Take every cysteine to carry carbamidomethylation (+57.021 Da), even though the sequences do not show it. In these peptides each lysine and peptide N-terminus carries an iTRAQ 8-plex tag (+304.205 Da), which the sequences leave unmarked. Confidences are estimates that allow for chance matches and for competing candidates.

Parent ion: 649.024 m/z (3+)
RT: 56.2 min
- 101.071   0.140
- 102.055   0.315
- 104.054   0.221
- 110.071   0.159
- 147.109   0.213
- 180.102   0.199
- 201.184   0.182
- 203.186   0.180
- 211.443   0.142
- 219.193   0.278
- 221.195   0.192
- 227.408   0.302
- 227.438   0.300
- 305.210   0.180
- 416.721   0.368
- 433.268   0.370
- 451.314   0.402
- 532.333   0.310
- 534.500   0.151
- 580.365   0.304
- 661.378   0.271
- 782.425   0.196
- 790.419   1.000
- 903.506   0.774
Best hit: QVEELLM[+15.9949]AMEK - 85%; or QVEELLMAM[+15.9949]EK - 10%
These differ only in where the modification sits.
PTMs: oxidation on M7; Molecular formula: C70[13C]14H145N19[15N]2O26S2; Calculated mass: 1944.0521 Da; Matched intensity: 63%; Bonds covered: 8 of 10; Stretches of unproven order: L6-M7, A8-M9
Assigned peaks for the leading candidate: b4 at 790.419, b5 at 903.506, y1 at 451.314, b1 at 433.268, imm(E) at 102.055, b2 at 532.333, y2 at 580.365, b3 at 661.378, imm(M) at 104.054, y4 at 782.425, intact tag at 305.210, imm(Q) at 101.071

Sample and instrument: Organism: Capra hircus. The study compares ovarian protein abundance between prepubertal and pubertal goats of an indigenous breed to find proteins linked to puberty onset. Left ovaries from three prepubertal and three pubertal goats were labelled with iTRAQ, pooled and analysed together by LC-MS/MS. The sample: strain: Anhui white goat; material: ovary; itraq mix: prepubertal and pubertal ovaries. The peptides come from proteins digested with trypsin. Spectra from Q Exactive HF.